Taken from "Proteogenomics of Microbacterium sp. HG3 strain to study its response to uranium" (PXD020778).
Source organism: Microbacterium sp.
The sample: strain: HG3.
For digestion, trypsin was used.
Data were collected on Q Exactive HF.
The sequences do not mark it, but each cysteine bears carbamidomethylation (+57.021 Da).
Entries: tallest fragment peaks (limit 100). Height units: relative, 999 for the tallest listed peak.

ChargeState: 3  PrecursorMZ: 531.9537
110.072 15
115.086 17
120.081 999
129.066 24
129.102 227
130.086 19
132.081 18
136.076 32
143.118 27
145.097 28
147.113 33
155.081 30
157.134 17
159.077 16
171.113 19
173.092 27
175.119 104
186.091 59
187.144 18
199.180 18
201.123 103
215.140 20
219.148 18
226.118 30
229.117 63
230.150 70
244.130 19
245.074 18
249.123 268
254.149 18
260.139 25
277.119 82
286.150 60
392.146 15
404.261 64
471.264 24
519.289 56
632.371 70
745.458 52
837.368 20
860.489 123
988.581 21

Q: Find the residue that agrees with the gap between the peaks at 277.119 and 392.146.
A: The residue mass of aspartate (D) is 115.027, which matches the gap of 115.027.

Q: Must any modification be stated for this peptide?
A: No, none to report.

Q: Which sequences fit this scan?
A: FEDLTKDLLDRTK
Estimated confidence: 0.99

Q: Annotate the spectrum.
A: 147.113 [y1], 404.261 [y3], 519.289 [y4], 632.371 [y5], 745.458 [y6], 860.489 [y7], 988.581 [y8], 277.119 [b2], 392.146 [b3], 129.102 [y1-18], 130.086 [y1-17], 230.150 [y2-18], 249.123 [a2], 187.144 [int. LT-28], 201.123 [int. DL-28], 215.140 [int. LT], 229.117 [int. DL], 244.130 [int. KD], 120.081 [Imm-F]